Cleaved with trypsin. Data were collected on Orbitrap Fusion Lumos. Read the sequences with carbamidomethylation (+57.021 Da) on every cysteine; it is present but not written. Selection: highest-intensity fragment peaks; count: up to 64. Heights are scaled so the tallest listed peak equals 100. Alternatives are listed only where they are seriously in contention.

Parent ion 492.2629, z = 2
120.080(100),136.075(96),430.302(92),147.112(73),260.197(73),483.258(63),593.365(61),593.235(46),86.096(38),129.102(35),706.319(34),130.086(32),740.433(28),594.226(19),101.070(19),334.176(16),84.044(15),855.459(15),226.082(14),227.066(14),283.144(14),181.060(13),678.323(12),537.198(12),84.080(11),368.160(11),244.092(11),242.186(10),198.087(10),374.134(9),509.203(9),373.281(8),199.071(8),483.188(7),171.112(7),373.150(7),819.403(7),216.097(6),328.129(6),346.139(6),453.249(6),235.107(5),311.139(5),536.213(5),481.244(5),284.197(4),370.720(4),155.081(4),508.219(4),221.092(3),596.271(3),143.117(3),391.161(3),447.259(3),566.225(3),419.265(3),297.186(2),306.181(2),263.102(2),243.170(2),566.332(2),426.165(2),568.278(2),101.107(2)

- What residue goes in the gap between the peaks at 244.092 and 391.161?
  Observed 147.069, residue mass 147.068, matched to phenylalanine (F).

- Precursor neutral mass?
  In daltons, 982.511, from (m/z − 1.00728) × 2.

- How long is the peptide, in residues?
  Residue count: 8.

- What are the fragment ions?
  {"y1": 147.112, "y2": 260.197, "y3": 373.281, "y4": 430.302, "y5": 593.365, "y5^2+": 297.186, "y6": 740.433, "y6^2+": 370.720, "y7": 855.459, "b2": 244.092, "b3": 391.161, "y1-H2O": 129.102, "y1-NH3": 130.086, "y2-H2O": 242.186, "y2-NH3": 243.170, "b2-H2O": 226.082, "b2-NH3": 227.066, "b3-H2O": 373.150, "b3-NH3": 374.134, "b4-H2O": 536.213, "b4-NH3": 537.198, "b5-H2O": 593.235, "b6-H2O": 706.319, "b7-H2O": 819.403, "a1": 101.070, "a2": 216.097, "parent-H2O^2+": 483.258, "GI-CO internal": 143.117, "GI internal": 171.112, "YG internal": 221.092, "DF-CO internal": 235.107, "DF internal": 263.102, "FY-CO internal": 283.144, "GIL internal": 284.197, "FY internal": 311.139, "YGI internal": 334.176, "FYG internal": 368.160, "DFY internal": 426.165, "YGIL internal": 447.259, "FYGI internal": 481.244, "DFYG internal": 483.188, "imm(Q-NH3)": 84.044, "imm(K-NH3)": 84.080, "imm(L/I)": 86.096, "imm(K)": 101.107, "imm(F)": 120.080, "imm(Y)": 136.075}

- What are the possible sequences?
  QDFYGILK
P(correct): 99%

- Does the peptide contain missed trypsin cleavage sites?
  Missed sites: 0.

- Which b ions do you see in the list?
  b2 and b3.

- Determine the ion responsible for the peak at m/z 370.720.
  Identity of m/z 370.720: y6^2+ - the last 6 residues (FYGILK), charge 2+.

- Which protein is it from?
  Pyruvate, phosphate dikinase (CLI71_02495, A0A2A6EHQ0), residues 634 to 641 (not unique: other genes encoding it, 11).